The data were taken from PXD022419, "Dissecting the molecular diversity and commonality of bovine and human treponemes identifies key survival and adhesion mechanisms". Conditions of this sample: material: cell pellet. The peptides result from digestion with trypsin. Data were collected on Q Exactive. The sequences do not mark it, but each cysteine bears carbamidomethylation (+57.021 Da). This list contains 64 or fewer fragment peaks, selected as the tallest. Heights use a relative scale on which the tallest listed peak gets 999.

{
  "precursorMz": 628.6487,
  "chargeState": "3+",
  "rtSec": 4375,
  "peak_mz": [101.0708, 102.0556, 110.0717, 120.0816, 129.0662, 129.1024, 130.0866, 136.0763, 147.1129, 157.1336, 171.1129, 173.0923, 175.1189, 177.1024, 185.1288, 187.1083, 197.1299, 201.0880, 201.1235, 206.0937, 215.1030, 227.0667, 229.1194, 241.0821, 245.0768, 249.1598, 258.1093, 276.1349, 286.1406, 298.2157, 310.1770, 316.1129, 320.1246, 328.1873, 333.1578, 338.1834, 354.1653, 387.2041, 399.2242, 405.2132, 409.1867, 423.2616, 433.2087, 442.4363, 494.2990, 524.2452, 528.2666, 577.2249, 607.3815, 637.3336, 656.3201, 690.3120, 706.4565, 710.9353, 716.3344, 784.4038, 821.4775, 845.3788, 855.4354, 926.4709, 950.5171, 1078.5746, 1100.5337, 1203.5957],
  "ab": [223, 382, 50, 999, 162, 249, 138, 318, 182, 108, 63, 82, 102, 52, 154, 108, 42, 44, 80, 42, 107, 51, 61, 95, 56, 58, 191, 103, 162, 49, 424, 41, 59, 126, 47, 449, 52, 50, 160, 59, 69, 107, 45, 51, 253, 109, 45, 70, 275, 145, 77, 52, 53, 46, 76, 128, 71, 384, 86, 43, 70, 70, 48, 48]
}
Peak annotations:
175.1189	y1 +R
338.1834	y2 +Y
524.2452	y4 +AD
637.3336	y5 +L
784.4038	y6 +F
855.4354	y7 +A
926.4709	y8 +A
201.0880	b2 +AE
716.3344	b6
845.3788	b7 +E
1100.5337	b10 +LAA
173.0923	a2
102.0556	Imm-E
120.0816	Imm-F
136.0763	Imm-Y
Putative peptide: AERFPDELAAFLADYR - 99%
Intensity explained: 40%
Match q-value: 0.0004
Order taken from the database: A1-E2, R3-D6, A13-D14
Probably co-isolated: IDGFQELGAEDVLAIYK, charge 3, m/z 627.66; its peaks: y1 147.1129, b2 229.1194, b3 286.1406, y2 310.1770, y3 423.2616, b4 433.2087, y4 494.2990, y5 607.3815, b6 690.3120, y7 821.4775, y8 950.5171, y10 1078.5746